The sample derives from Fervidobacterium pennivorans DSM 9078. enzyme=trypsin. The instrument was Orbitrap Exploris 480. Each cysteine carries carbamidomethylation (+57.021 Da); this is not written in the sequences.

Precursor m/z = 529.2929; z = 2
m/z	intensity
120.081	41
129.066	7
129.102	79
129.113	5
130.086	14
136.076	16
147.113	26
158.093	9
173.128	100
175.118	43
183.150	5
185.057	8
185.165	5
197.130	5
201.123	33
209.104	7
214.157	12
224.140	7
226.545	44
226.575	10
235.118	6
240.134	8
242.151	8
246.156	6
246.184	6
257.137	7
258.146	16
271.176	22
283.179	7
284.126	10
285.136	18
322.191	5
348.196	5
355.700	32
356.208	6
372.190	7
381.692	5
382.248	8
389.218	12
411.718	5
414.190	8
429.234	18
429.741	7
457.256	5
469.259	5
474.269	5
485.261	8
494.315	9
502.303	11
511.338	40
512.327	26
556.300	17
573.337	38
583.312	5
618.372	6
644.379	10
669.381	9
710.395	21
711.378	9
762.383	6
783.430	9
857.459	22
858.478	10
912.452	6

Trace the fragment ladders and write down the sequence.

With a charge of 2+, the precursor at m/z 529.2929 amounts to 1056.571 Da as a neutral molecule.

In the y series, reading runs from the C-terminus and begins at water plus a proton (19.018):
y1 147.113: +128.095 = K
y3 389.218: +242.105 = possibly N + Q (order not shown)
y4 502.303: +113.085 = L/I
y5 573.337: +71.034 = A
y6 710.395: +137.058 = H
y7 857.459: +147.064 = F
From the last y ion to the intact peptide (MH+): 200.12 = possibly L/I + S, or T + V (order not shown)

For the b series, read from the N-terminus and start from a proton (1.007):
b2 201.123: +200.116 = possibly L/I + S, or T + V (order not shown)
b3 348.196: +147.073 = F
b? 669.381: +321.185 = an unassigned stretch
b? 783.430: +114.049 = N
What is left from the last b ion to MH+ less water: 256.14 = possibly K + Q (order not shown)

Across the two ladders, b 783.430 to the complement of y 147.113: 128.04 = Q

Partial sequence: <gap 200.116>FHALNQK. L = Leu or Ile.

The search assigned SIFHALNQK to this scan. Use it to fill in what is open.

SI accounts for the 200.116 gap (calc. 200.116).
The whole peptide comes to 1056.572 Da, against 1056.571 measured.

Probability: 0.99
Interpreted peaks: y1 = 147.113, y3 = 389.218, y4 = 502.303, y5 = 573.337, y6 = 710.395, y6++ = 355.700, y7 = 857.459, y7++ = 429.234, b2 = 201.123, b3 = 348.196, b6 = 669.381, b7 = 783.430, y1-H2O = 129.102, y1-NH3 = 130.086, y2-NH3 = 258.146, y3-NH3 = 372.190, y5-NH3 = 556.300, a2 = 173.128, int(HA) = 209.104, int(FH) = 285.136, int(IFHA) = 469.259, Imm-F = 120.081